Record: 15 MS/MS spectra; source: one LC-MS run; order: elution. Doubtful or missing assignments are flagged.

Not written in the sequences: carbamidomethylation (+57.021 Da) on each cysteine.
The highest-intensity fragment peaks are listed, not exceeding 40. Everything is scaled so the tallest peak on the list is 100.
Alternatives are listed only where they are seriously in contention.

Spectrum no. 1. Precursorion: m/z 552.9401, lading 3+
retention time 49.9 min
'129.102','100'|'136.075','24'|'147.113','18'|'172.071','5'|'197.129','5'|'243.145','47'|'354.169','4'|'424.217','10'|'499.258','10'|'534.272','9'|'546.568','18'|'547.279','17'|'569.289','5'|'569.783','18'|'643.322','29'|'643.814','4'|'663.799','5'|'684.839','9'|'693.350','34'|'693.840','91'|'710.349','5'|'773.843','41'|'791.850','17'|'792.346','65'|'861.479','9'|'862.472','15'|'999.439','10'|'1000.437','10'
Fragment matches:
y1-H2O: 129.102
y1: 147.113
b3: 172.071
y4: 499.258
y9^2: 534.272
y10^2: 569.783
y11^2: 643.322
y12-H2O^2: 684.839
y12^2: 693.840
Proposed peptide: GGGVTFAARPQ[+0.9840]DHSQK
Assignment confidence: 70%
Could also be: GGGVTFAARPQDHSQ[+0.9840]K (15%); none of these (15%)
The site of the modification is ambiguous.
Source protein: Large ribosomal subunit protein uL4 (rplD, Q88QN4)

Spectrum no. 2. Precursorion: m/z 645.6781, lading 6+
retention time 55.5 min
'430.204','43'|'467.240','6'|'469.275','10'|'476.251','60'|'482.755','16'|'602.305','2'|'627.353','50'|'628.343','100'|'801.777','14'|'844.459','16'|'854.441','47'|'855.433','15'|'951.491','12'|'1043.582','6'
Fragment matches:
y9-H2O^2: 467.240
y4: 469.275
y9^2: 476.251
y8: 854.441
y9: 951.491
Proposed peptide: AKPQPPKPEKKPEPPKEAPPTEQTVDAPPSNSPPQK with an M+2 precursor
Assignment confidence: 60%
Could also be: none of these (40%)

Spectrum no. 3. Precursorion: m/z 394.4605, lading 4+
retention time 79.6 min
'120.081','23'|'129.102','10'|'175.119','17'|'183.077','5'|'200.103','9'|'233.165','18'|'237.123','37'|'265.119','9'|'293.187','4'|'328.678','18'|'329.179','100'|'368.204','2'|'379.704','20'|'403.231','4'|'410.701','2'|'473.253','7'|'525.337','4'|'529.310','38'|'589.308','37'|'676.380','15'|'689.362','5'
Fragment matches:
y1: 175.119
y6^2: 410.701
b4: 473.253
y5: 689.362
Proposed peptide: KLCAPALMEQEKR with an M+1 precursor
Assignment confidence: 90%
Could also be: n/a
Share of listed intensity explained: 8%
Source protein: DUF306 domain-containing protein (PP_1647, Q88MC6)

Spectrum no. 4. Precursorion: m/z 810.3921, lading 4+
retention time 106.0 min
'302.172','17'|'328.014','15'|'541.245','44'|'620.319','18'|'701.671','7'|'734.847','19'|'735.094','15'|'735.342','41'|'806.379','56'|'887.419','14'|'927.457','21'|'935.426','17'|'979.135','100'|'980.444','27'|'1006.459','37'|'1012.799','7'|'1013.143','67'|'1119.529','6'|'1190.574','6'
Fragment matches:
b3: 302.172
y5: 620.319
y6: 735.342
y7: 806.379
y8: 935.426
y26^3: 979.135
y9: 1006.459
y27^3: 1012.799
y10: 1119.529
y11: 1190.574
Proposed peptide: SITPLANRPHDHSHCVHSALAEADALCTR with an M+2 precursor
Assignment confidence: 85%
Could also be: none of these (15%)
Share of listed intensity explained: 57%
Source protein: Ferric uptake regulation protein (fur, Q88RL0)

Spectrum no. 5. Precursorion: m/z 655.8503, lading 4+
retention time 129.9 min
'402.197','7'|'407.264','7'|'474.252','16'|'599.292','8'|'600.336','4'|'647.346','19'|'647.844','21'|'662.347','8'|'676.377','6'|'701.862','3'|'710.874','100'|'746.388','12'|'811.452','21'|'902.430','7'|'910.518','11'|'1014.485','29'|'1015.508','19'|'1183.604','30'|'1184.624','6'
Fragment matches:
int PPVL: 407.264
y14^3: 474.252
y13^2: 662.347
y14-H2O^2: 701.862
y14^2: 710.874
y15^2: 746.388
b10: 902.430
y10: 1014.485
b11: 1015.508
Proposed peptide: LTNGTVGAGMIIAPPVLPHGSTGHHGK with an M+1 precursor
Assignment confidence: 55%
Could also be: none of these (45%)

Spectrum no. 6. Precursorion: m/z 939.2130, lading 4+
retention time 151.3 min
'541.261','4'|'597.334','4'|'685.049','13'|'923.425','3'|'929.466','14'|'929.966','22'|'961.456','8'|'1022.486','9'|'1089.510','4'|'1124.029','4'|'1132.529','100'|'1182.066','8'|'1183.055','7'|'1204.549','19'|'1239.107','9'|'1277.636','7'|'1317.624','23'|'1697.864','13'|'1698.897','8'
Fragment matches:
b6: 597.334
y9: 923.425
y10: 1022.486
y21-NH3^2: 1124.029
y21^2: 1132.529
y22^2: 1182.066
b12: 1277.636
Proposed peptide: IQAQGVSSYTLEIVPNSEVKDQNMVVGTCDGGTKK with an M+1 precursor
Assignment confidence: 55%
Could also be: none of these (45%)

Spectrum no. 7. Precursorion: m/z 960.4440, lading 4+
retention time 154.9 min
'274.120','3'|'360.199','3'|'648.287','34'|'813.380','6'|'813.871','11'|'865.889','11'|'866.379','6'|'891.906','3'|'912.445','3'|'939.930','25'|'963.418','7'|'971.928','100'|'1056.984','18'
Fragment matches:
b2: 274.120
y4: 360.199
y19^3: 648.287
b16^2: 813.380
y17^2: 865.889
y9: 912.445
y19-CH4SO^2: 939.930
y19-NH3^2: 963.418
y19^2: 971.928
y21^2: 1056.984
Proposed peptide: LCATQPHGLISGSGMDVGLPDGQM[+15.9949]GNSEVGHMNLGAGR with an M+2 precursor
Assignment confidence: 40%
Could also be: LCATQPHGLISGSGMDVGLPDGQMGNSEVGHM[+15.9949]NLGAGR with an M+2 precursor (15%); none of these (45%)
The site of the modification is ambiguous.

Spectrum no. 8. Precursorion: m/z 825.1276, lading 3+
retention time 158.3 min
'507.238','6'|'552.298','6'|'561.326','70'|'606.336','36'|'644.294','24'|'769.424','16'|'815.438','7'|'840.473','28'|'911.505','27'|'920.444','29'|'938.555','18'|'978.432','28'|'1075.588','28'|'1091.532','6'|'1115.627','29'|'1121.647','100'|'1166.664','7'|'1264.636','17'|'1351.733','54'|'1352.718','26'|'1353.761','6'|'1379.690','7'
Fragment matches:
y11^2: 561.326
y7: 769.424
y8: 840.473
y9: 911.505
b9: 938.555
y11: 1121.647
b11: 1166.664
b13: 1351.733
Proposed peptide: LRLGEQGALLDGQPLAASGHLIRS with an M+1 precursor
Assignment confidence: 90%
Could also be: n/a
Share of listed intensity explained: 55%
Source protein: Phosphoribosylglycinamide formyltransferase (purN, Q88MB0)

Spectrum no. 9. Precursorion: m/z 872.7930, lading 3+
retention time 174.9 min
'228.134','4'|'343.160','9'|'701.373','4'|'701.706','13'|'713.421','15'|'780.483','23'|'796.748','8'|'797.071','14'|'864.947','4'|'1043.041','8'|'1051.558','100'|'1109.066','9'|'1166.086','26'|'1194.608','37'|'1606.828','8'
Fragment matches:
int IN: 228.134
int IND: 343.160
y7: 780.483
y15^2: 864.947
y18-NH3^2: 1043.041
y18^2: 1051.558
y19^2: 1109.066
y20^2: 1166.086
Proposed peptide: GLINDPYLDDSFKIQDGLHIGRK with an M+2 precursor
Assignment confidence: 60%
Could also be: none of these (40%)

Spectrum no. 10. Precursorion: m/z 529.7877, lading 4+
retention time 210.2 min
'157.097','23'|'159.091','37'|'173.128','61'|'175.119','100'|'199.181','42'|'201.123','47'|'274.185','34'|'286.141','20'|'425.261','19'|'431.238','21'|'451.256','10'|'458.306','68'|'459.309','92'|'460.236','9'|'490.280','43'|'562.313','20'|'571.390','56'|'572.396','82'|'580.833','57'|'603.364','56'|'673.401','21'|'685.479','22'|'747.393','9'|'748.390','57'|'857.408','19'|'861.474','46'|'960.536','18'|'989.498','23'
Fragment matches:
y1: 175.119
a2: 199.181
y3: 425.261
y7^2: 431.238
y4: 562.313
y10^2: 580.833
y6: 748.390
b8: 857.408
y7: 861.474
y8: 960.536
Proposed peptide: LLTDPEGMVSIVLGQ[+0.9840]HHIR
Assignment confidence: 85%
Could also be: none of these (15%)
Share of listed intensity explained: 36%
Source protein: Beta sliding clamp (dnaN, P0A120)

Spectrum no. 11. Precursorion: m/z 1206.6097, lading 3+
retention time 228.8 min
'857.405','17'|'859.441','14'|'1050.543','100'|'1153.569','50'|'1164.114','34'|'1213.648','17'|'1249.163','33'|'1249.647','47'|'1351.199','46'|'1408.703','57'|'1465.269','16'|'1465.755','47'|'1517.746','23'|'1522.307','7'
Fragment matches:
y14^2: 859.441
y18^2: 1050.543
y20^2: 1164.114
y21^2: 1213.648
y22^2: 1249.163
y24^2: 1351.199
y25^2: 1408.703
y26^2: 1465.269
b15: 1517.746
Proposed peptide: SAESAELLDGFAVNIPGEVPLFVNEDRSDEKLR with an M+1 precursor
Assignment confidence: 90%
Could also be: n/a
Share of listed intensity explained: 67%
Source protein: DUF4917 domain-containing protein (PP_1406, Q88N10)

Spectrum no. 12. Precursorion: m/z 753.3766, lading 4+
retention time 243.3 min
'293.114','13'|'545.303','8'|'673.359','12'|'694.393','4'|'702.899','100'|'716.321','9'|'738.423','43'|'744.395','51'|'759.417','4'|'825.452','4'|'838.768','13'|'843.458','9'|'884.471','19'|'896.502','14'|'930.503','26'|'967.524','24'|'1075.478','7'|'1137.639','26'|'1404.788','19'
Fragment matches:
int YE: 293.114
y14-NH3^2: 694.393
y14^2: 702.899
b6: 716.321
y15^2: 738.423
y7: 825.452
y17^2: 884.471
y8: 896.502
y9: 967.524
b9-H2O: 1075.478
y11: 1137.639
y14: 1404.788
Proposed peptide: QLIDDMFETM[+15.9949]YEAPGIGLAATQVNVHK with an M+3 precursor
Assignment confidence: 70%
Could also be: QLIDDM[+15.9949]FETMYEAPGIGLAATQVNVHK with an M+3 precursor (15%)
The site of the modification is ambiguous.
Source protein: Peptide deformylase 1 (def1, Q88RR1)

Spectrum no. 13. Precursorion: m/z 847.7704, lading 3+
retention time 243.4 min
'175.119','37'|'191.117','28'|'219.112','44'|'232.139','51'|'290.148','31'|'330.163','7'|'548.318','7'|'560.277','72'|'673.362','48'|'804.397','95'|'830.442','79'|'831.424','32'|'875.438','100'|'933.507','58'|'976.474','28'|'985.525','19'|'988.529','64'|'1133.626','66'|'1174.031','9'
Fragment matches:
y1: 175.119
a2: 191.117
b2: 219.112
y2: 232.139
b3: 290.148
y5: 560.277
y6: 673.362
y7: 804.397
y8: 875.438
y9: 988.529
Proposed peptide: AFAFAEQFGVKDAAVLAMLNVDGR with an M+1 precursor
Assignment confidence: 90%
Could also be: n/a
Share of listed intensity explained: 65%
Source protein: Mannose-6-phosphate isomerase (PP_4860, Q88DG5)

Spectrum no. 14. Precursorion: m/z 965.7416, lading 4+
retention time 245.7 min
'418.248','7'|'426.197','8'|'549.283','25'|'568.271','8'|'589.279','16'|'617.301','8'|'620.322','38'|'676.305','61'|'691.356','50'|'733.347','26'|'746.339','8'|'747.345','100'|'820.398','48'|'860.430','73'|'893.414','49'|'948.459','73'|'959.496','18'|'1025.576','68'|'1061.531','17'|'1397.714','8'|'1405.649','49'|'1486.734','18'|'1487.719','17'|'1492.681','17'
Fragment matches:
int PAEQ: 426.197
y5: 549.283
int PQGAVD: 568.271
y6: 620.322
y7: 691.356
y8: 820.398
y9: 948.459
y10: 1061.531
y14: 1486.734
Proposed peptide: SVINAEVFDPQGAVDAGFLDKVVPAEQLQEAAMTAAR with an M+2 precursor
Assignment confidence: 55%
Could also be: none of these (45%)

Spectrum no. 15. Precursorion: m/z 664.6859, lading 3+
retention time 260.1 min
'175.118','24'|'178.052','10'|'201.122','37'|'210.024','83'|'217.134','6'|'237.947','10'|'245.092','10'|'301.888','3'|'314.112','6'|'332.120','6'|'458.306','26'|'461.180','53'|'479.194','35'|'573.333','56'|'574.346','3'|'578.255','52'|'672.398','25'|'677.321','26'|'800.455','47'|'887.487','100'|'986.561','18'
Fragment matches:
y1: 175.118
int SL: 201.122
b2: 245.092
b3-H2O: 314.112
b3: 332.120
y4: 458.306
b4-H2O: 461.180
b4: 479.194
y5: 573.333
b5: 578.255
y6: 672.398
b6: 677.321
y8: 800.455
y9: 887.487
y10: 986.561
Proposed peptide: FN[-17.0265]SFVVESLVSGAVDALVR
Assignment confidence: 70%
Could also be: none of these (30%)

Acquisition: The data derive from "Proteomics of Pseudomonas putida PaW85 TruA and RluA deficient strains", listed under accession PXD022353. The origin of the sample is Pseudomonas putida KT2440. Sample conditions: strain: PaW85 (KT2440 isogenic); material: whole cells; genotype: wild type; medium: M9 glucose + casamino acids; time: mid-log phase. Protease used: trypsin. For these measurements the instrument was LTQ Orbitrap XL.